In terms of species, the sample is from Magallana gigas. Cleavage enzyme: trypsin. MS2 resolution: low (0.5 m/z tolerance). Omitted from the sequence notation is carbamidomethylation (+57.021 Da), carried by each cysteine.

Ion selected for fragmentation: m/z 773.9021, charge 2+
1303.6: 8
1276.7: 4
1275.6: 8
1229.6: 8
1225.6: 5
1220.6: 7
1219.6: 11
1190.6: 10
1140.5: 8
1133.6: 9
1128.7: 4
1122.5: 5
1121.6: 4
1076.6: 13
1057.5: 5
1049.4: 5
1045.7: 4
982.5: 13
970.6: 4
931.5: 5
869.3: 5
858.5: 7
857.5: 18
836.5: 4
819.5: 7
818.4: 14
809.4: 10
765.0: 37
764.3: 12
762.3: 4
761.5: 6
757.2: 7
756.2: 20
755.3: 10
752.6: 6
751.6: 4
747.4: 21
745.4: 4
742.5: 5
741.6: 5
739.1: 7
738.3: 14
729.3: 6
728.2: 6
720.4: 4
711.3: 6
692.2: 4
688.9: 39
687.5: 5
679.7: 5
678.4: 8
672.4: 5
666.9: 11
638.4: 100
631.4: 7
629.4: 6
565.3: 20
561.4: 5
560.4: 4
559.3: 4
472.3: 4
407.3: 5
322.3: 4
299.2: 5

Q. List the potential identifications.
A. GITPEGSQVIGWFR
Match probability: 99%

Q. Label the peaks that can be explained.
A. 638.4 -> y11 2+; 688.9 -> y12 2+; 765.0 -> parent-H2O 2+; 565.3 -> y4; 982.5 -> b10; 1275.6 -> y11; 678.4 -> y5; 869.3 -> b9; 1049.4 -> y9; 1225.6 -> b12; 745.4 -> y13 2+; 1276.7 -> y11 13C; 322.3 -> y2